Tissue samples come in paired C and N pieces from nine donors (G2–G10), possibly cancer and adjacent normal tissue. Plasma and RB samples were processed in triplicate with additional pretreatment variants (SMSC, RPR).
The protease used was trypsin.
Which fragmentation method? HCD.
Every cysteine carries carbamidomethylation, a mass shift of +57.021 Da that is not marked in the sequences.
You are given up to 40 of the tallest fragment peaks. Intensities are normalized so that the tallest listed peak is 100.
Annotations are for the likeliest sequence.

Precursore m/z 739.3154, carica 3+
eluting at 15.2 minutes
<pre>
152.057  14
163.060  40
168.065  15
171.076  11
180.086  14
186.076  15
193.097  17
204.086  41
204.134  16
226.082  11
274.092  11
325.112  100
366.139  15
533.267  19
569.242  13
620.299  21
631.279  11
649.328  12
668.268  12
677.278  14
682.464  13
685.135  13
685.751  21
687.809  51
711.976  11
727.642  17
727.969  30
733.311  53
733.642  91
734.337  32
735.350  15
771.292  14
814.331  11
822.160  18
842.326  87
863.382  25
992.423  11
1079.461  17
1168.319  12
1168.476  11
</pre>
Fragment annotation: 204.134 y2 +GK, 533.267 y5 +SNQ, 620.299 y6 +S, 734.337 y7 +N, 863.382 y8 +E, 992.423 y9 +E, 1079.461 y10 +S, 687.809 y13++ +PPT, 771.292 b7, 842.326 b8 +A, 569.242 b11++ +PPT, 677.278 b13++ +SE, 668.268 b13-H2O++, 814.331 a8, 733.311 precursor-H2O+++, 733.642 precursor-NH3+++
Proposed peptide: SSTDNHEAPPTSEENSSNQGK (confidence 90%)
Modifications: none | Elemental formula: C86H134N28O41 | Precursor error: -0.8 ppm | Share of listed intensity explained: 50% | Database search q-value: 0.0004 | Stretches of unproven order: S1-E7, P9-T11, S17-Q19, G20-K21